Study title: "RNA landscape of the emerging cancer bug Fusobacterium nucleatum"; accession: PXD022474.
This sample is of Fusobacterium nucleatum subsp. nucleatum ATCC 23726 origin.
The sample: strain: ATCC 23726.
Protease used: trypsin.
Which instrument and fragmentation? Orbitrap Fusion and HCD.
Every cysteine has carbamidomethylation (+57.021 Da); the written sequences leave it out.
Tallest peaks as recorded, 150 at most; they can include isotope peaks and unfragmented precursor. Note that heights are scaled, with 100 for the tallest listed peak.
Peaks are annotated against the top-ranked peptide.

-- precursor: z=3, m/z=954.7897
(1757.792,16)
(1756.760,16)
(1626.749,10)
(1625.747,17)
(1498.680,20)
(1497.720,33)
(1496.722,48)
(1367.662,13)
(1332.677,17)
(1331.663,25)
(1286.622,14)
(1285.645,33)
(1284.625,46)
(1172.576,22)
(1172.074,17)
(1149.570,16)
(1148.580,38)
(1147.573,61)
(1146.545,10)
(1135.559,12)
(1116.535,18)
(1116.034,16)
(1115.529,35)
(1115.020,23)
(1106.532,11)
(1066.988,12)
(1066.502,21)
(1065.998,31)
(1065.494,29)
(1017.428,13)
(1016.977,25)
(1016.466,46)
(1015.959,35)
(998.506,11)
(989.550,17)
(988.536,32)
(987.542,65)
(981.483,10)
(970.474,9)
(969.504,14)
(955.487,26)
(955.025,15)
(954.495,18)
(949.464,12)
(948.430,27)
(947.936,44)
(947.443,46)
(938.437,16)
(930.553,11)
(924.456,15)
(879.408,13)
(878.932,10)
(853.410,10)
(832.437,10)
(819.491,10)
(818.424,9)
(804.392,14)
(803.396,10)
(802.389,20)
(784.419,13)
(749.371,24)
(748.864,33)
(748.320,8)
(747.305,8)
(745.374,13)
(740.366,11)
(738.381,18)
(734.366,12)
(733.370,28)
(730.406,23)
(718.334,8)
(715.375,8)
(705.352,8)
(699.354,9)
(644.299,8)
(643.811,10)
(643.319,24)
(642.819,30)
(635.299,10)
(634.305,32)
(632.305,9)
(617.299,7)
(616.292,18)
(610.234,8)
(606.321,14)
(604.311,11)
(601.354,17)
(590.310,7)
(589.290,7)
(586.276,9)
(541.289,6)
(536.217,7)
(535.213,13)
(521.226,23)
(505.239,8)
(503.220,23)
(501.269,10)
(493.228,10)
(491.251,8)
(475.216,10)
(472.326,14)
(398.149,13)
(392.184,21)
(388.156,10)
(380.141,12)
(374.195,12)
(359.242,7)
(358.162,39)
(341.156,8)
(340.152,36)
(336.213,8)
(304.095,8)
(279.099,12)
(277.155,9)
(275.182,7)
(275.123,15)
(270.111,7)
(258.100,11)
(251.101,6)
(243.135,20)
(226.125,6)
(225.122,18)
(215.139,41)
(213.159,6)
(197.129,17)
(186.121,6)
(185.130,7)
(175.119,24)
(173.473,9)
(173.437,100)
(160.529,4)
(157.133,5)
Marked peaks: 157.133 [internal LA-CO]; 175.119 [y1]; 185.130 [internal LA]; 213.159 [internal LV]; 215.139 [a2]; 225.122 [b2-H2O]; 226.125 [b2-H2O isotope]; 243.135 [b2]; 251.101 [internal DY-CO]; 275.123 [internal HH]; 277.155 [internal YL]; 279.099 [internal DY]; 340.152 [b3-H2O]; 341.156 [b3-H2O isotope]; 358.162 [b3]; 359.242 [y3]; 374.195 [internal VHH]; 380.141 [internal HME-H2O]; 392.184 [internal LDY]; 398.149 [internal HME]; 472.326 [y4]; 491.251 [internal DYLV]; 493.228 [a4]; 503.220 [b4-H2O]; 521.226 [b4]; 601.354 [y5]; 616.292 [b5-H2O]; 617.299 [b5-H2O isotope]; 634.305 [b5]; 642.819 [y11²⁺]; 643.319 [y11²⁺ isotope]; 715.375 [b6-H2O]; 730.406 [y6]; 733.370 [b6]; 748.864 [y13²⁺]; 749.371 [y13²⁺ isotope]; 804.392 [y14-H2O²⁺]; 832.437 [b7]; 938.437 [y16-H2O²⁺]; 947.443 [y16²⁺]; 969.504 [b8]; 987.542 [y9]; 1015.959 [y17²⁺]; 1016.466 [y17²⁺ isotope]; 1065.494 [y18²⁺]; 1065.998 [y18²⁺ isotope]; 1066.502 [y18²⁺ 2nd isotope]; 1066.988 [b18²⁺]; 1106.532 [y19-NH3²⁺]; 1115.020 [y19²⁺]; 1115.529 [y19²⁺ isotope]; 1116.034 [y19²⁺ 2nd isotope]; 1116.535 [y19²⁺ 3rd isotope]; 1147.573 [y10]; 1148.580 [y10 isotope]; 1284.625 [y11]; 1496.722 [y13]; 1497.720 [y13 isotope]; 1625.747 [y14]; 1626.749 [y14 isotope]; 1756.760 [y15]
Likeliest peptide: ELDYLVVHHMEPDHCGSIEELALR
Assignment confidence: 0.99
Could also be: none
Error: -0.1 ppm | Protein: Metallo-beta-lactamase domain protein (HMPREF0397_1186, D5RDA1) | Position in protein: 72-95 | Precursor neutral mass: 2861.347 Da | Residues whose order the peaks leave open: E1-L2, P12-D13, G16-I18, A22-L23